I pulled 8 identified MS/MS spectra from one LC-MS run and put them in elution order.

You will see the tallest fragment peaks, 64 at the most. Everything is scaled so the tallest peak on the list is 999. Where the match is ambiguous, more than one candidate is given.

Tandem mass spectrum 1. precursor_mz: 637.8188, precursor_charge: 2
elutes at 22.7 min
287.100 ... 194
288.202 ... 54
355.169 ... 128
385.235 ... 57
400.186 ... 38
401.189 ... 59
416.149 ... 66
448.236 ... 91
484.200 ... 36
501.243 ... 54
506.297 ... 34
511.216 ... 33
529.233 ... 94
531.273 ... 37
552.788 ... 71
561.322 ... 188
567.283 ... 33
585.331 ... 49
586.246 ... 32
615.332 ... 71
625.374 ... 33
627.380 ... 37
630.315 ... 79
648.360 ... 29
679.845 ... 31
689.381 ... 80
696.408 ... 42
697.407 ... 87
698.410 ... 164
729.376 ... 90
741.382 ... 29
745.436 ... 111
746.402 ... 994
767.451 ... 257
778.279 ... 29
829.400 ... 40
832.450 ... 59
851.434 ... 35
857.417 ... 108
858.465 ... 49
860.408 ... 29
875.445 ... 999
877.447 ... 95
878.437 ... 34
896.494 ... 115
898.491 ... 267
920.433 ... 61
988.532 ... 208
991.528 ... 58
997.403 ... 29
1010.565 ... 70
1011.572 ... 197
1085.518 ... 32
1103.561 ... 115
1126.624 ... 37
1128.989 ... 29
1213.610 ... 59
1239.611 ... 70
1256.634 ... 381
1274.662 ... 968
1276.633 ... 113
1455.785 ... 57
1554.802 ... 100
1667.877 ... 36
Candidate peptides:
1. GNDIEGQLC(cam)IR | 0.99
Ions assigned: 287.100 -> b(3); 288.202 -> y(2); 400.186 -> b(4); 448.236 -> y(3); 511.216 -> b(5)-H2O; 529.233 -> b(5); 561.322 -> y(4); 586.246 -> b(6); 689.381 -> y(5); 729.376 -> y(6)-NH3; 746.402 -> y(6); 875.445 -> y(7); 988.532 -> y(8); 1103.561 -> y(9)

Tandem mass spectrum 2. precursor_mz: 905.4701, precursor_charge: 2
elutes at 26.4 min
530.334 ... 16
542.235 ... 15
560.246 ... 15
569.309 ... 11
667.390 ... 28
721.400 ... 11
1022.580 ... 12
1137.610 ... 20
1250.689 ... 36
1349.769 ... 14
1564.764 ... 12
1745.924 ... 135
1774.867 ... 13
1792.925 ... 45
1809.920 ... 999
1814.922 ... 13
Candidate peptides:
1. (pyro)-QM(ox)TTVLDQNIHNVAVK | 0.90
Ions assigned: 530.334 -> y(5); 542.235 -> b(5)-H2O; 560.246 -> b(5); 569.309 -> y(10)++; 667.390 -> y(6); 1022.580 -> y(9); 1137.610 -> y(10); 1250.689 -> y(11); 1349.769 -> y(12); 1564.764 -> b(14); 1809.920 -> prec

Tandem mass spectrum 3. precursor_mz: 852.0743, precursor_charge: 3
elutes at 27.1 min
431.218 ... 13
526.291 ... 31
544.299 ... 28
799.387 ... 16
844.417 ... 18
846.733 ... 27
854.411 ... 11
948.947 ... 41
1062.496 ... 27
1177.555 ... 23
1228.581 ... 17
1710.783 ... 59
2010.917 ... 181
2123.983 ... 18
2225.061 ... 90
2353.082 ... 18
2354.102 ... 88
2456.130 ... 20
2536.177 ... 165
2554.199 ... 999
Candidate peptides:
1. VTETINWLDANQSAEKEEYEGK | 0.90
Ions assigned: 431.218 -> b(4); 526.291 -> b(5)-H2O; 544.299 -> b(5); 844.417 -> b(7); 948.947 -> y(16)++; 1062.496 -> y(18)++; 1177.555 -> y(20)++; 1710.783 -> y(15); 2010.917 -> y(17); 2123.983 -> y(18); 2225.061 -> y(19); 2354.102 -> y(20); 2554.199 -> prec

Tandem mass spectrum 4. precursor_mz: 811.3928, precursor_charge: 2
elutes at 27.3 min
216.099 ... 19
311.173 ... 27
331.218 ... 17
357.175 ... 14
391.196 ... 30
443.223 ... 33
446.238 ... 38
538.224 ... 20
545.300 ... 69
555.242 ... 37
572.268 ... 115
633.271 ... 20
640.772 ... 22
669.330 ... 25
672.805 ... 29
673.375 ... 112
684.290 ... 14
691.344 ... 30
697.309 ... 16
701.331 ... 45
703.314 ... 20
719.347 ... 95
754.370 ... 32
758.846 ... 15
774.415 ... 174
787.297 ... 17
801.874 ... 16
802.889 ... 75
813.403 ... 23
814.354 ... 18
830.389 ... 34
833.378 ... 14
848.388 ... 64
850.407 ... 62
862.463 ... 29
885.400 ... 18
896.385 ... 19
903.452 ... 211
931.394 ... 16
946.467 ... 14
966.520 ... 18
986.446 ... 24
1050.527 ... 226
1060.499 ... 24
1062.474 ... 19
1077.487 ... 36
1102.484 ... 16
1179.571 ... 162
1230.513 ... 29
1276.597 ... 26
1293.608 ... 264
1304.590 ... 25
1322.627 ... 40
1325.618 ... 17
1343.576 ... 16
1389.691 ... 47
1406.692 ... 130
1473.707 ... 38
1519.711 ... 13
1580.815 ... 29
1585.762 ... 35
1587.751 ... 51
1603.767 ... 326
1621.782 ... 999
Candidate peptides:
1. NTINEFETQVDGVR | 0.99
Ions assigned: 216.099 -> b(2); 311.173 -> b(3)-H2O; 443.223 -> b(4); 446.238 -> y(4); 545.300 -> y(5); 555.242 -> b(5)-NH3; 572.268 -> b(5); 673.375 -> y(6); 691.344 -> a(6); 701.331 -> b(6)-H2O; 719.347 -> b(6); 754.370 -> y(13)++; 774.415 -> y(7); 802.889 -> prec-NH3++; 848.388 -> b(7); 903.452 -> y(8); 1050.527 -> y(9); 1077.487 -> b(9); 1179.571 -> y(10); 1276.597 -> y(11)-NH3; 1293.608 -> y(11); 1389.691 -> y(12)-NH3; 1406.692 -> y(12); 1621.782 -> prec
Probably mixed in: NYIEDTTDPDFYK (2+, m/z 810.86): 391.196 -> b(3); 669.330 -> y(5); 885.400 -> y(7); 986.446 -> y(8); 1230.513 -> y(10)

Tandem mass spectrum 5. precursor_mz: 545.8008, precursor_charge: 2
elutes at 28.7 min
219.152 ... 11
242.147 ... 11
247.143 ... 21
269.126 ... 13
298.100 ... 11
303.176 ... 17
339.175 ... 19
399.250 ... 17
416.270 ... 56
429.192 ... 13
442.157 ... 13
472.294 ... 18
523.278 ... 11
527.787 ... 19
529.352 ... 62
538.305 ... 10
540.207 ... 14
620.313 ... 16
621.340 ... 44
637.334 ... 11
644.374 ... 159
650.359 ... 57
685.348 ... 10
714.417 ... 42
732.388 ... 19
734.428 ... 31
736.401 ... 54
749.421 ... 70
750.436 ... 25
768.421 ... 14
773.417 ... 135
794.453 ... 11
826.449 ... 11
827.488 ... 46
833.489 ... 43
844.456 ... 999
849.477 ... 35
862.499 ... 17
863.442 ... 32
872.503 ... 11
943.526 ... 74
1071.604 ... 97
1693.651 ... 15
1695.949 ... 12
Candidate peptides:
1. FVAEDLLQR | 0.99
Ions assigned: 219.152 -> a(2); 247.143 -> b(2); 303.176 -> y(2); 529.352 -> y(4); 644.374 -> y(5); 773.417 -> y(6); 826.449 -> y(7)-H2O; 844.456 -> y(7); 943.526 -> y(8)

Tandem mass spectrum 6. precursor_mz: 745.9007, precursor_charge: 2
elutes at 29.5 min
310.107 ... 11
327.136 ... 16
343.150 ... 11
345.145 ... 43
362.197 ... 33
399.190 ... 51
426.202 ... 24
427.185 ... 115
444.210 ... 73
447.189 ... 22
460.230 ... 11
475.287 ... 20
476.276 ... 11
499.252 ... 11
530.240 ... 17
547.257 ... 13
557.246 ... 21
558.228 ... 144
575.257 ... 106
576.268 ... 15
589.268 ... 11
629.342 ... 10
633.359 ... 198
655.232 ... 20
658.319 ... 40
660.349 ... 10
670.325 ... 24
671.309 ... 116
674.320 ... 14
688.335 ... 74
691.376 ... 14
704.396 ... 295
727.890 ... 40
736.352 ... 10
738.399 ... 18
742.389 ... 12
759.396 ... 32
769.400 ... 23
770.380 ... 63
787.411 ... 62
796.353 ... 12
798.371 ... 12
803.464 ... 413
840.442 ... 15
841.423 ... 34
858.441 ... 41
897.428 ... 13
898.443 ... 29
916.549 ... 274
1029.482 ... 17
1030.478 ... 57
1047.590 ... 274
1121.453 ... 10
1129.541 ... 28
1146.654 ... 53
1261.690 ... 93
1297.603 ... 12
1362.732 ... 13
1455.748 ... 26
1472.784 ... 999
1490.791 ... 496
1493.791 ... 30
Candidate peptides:
1. QTDVMIVAGTLTNK | 0.99
Ions assigned: 345.145 -> b(3); 426.202 -> b(4)-H2O; 427.185 -> b(4)-NH3; 444.210 -> b(4); 447.189 -> int(TDVM); 475.287 -> y(4); 547.257 -> a(5); 557.246 -> b(5)-H2O; 558.228 -> b(5)-NH3; 575.257 -> b(5); 633.359 -> y(6); 670.325 -> b(6)-H2O; 671.309 -> b(6)-NH3; 688.335 -> b(6); 704.396 -> y(7); 769.400 -> b(7)-H2O; 770.380 -> b(7)-NH3; 787.411 -> b(7); 803.464 -> y(8); 841.423 -> b(8)-NH3; 858.441 -> b(8); 898.443 -> b(9)-NH3; 916.549 -> y(9); 1047.590 -> y(10); 1146.654 -> y(11); 1261.690 -> y(12); 1362.732 -> y(13); 1490.791 -> prec

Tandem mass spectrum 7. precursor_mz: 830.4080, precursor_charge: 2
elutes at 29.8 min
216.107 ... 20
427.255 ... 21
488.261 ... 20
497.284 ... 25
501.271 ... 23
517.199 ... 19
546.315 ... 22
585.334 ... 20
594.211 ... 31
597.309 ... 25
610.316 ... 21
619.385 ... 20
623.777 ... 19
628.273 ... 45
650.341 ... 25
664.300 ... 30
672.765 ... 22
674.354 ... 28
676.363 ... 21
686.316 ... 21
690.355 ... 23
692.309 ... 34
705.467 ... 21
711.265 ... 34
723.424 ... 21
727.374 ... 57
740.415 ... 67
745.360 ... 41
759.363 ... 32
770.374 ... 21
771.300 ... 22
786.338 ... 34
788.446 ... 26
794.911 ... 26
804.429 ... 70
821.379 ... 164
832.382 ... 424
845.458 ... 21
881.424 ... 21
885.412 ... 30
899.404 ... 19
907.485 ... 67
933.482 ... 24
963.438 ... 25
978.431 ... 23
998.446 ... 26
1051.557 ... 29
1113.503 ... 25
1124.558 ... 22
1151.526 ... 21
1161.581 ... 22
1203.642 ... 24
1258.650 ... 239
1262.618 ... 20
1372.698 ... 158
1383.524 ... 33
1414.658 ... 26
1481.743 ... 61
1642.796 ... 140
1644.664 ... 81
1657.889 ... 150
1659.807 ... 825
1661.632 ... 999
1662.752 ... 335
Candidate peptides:
1. WTNPEVEANMELVK | 0.90
Ions assigned: 628.273 -> b(5); 804.429 -> y(7); 933.482 -> y(8); 1161.581 -> y(10); 1258.650 -> y(11); 1372.698 -> y(12); 1414.658 -> b(12)

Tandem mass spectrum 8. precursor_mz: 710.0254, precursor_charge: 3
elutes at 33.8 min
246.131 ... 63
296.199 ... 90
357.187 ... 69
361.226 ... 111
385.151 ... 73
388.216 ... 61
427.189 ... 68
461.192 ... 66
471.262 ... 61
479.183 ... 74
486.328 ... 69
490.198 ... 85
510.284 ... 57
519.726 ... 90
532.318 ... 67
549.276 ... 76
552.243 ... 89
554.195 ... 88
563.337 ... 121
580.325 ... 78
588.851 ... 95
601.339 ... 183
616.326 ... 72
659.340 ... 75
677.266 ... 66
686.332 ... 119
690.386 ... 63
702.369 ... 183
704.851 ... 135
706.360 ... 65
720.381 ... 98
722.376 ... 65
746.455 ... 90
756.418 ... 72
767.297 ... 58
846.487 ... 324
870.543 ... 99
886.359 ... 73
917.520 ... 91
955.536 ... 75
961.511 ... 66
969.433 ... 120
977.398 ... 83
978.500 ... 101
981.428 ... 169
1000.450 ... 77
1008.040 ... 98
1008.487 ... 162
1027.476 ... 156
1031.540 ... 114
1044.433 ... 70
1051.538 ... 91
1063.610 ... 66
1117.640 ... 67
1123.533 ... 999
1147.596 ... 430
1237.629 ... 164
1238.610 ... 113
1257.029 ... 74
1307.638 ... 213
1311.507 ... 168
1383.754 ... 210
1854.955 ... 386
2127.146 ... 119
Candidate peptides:
1. C(cam)ISFLVTALPGPADHC(cam)ELK | 0.90
Ions assigned: 246.131 -> a(2); 549.276 -> y(4); 686.332 -> y(5); 702.369 -> b(6)-H2O; 704.851 -> y(13)++; 720.381 -> b(6); 969.433 -> y(8); 1123.533 -> y(10); 1307.638 -> y(12); 1854.955 -> y(17)

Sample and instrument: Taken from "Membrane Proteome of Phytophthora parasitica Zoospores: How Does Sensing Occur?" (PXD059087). Species sampled: Phytophthora nicotianae. Sample conditions: material: zoospore flagella membrane fraction; time: zoospore stage; medium: V8 liquid medium, then 2% water agar for 7 days, zoospores released in water; extract: membrane-enriched (Mem-PER), SDS-PAGE gel band in-gel tryptic digest. The proteins underwent trypsin digestion. Analysis was carried out on timsTOF Pro.